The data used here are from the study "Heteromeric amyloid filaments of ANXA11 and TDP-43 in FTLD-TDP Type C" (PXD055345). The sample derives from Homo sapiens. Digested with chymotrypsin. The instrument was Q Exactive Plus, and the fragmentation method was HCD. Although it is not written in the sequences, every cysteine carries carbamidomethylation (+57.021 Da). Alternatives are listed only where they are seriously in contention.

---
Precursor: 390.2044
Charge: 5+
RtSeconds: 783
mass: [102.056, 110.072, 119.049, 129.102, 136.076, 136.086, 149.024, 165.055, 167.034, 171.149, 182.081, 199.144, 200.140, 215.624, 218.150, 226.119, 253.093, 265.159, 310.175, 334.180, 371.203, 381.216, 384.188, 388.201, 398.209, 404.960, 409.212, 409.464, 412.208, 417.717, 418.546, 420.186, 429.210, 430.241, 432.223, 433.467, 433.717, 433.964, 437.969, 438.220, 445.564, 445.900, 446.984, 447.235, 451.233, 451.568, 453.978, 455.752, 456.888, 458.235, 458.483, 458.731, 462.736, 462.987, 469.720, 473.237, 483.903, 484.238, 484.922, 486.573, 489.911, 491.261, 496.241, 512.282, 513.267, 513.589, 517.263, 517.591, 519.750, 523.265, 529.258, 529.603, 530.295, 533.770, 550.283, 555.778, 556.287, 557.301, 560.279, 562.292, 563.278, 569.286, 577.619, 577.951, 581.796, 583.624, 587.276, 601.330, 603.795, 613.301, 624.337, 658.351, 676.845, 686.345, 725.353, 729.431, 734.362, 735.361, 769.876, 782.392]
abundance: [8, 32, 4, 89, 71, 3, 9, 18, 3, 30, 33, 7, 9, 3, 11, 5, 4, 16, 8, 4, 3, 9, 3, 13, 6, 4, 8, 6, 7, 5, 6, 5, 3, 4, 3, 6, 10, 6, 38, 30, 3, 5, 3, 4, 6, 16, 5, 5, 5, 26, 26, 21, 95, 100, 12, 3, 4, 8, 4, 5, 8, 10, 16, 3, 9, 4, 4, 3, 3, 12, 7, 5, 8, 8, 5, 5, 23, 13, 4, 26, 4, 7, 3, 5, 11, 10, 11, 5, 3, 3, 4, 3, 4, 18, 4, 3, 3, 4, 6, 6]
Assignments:
182.081,y1
310.175,y2
381.216,y3
496.241,y4
624.337,y5
782.392,y7
455.752,y8^2
513.267,y9^2
581.796,y10^2
388.201,y10^3
583.624,y15^3
199.144,b2
557.301,b5
447.235,y8-NH3^2
171.149,a2
371.203,int(VDR)
458.235,int(VDRS)
102.056,immonium E
110.072,immonium H
136.076,immonium Y
Peptide matches:
  VVDRSVEHDKASKDAKY | 99%
Formula: C83H135N25O29
Theoretical neutral mass: 1945.9858 Da
Mass error: -0.1 ppm
Matched intensity: 27%
Backbone bonds with an ion: 11 of 16
Precursor neutral mass: 1945.986 Da
Stretches of unproven order: D3-S5, V6-E7, A11-S12